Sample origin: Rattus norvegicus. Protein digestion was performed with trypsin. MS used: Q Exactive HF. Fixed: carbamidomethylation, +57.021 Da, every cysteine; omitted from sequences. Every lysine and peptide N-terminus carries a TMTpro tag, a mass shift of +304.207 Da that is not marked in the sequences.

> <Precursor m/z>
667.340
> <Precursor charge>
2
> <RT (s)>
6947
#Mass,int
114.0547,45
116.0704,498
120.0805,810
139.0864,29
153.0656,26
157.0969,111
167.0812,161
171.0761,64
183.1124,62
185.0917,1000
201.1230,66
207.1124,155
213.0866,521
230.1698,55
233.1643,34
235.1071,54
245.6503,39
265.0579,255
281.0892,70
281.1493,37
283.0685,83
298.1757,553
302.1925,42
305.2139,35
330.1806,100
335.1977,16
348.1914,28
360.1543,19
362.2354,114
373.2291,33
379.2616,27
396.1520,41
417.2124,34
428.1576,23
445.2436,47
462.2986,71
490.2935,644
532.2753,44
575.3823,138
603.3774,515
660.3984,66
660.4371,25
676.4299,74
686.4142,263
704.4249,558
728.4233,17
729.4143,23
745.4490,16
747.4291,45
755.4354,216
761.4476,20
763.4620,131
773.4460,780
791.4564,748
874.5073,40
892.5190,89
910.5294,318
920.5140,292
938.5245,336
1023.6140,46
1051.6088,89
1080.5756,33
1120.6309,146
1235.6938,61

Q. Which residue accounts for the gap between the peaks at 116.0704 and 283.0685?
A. The gap is 166.9981, which matches serine (S) with phosphorylation, residue mass 166.9984.

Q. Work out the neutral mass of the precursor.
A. 1332.665 Da [(m/z − 1.00728) × 2].

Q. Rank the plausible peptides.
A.
1) GQLTSFLS[+79.9663]P | 99%

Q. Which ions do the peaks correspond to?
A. y(1) 116.0704 | imm(F) 120.0805 | y(2)-H3PO4 185.0917 | internal-SF-CO 207.1124 | internal-SF 235.1071 | y(2)-H2O 265.0579 | internal-LS[+79.9663] 281.0892 | y(2) 283.0685 | y(3)-H3PO4 298.1757 | intact tag 305.2139 | internal-SFL-H2O 330.1806 | internal-SFL 348.1914 | b(1) 362.2354 | y(3) 396.1520 | internal-FLS[+79.9663] 428.1576 | y(4)-H3PO4 445.2436 | a(2) 462.2986 | b(2) 490.2935 | y(5)-H3PO4 532.2753 | a(3) 575.3823 | b(3) 603.3774 | a(4) 676.4299 | b(4)-H2O 686.4142 | b(4) 704.4249 | a(5) 763.4620 | b(5)-H2O 773.4460 | b(5) 791.4564 | a(6) 910.5294 | b(6)-H2O 920.5140 | b(6) 938.5245 | a(7) 1023.6140 | b(7) 1051.6088 | b(8)-H3PO4 1120.6309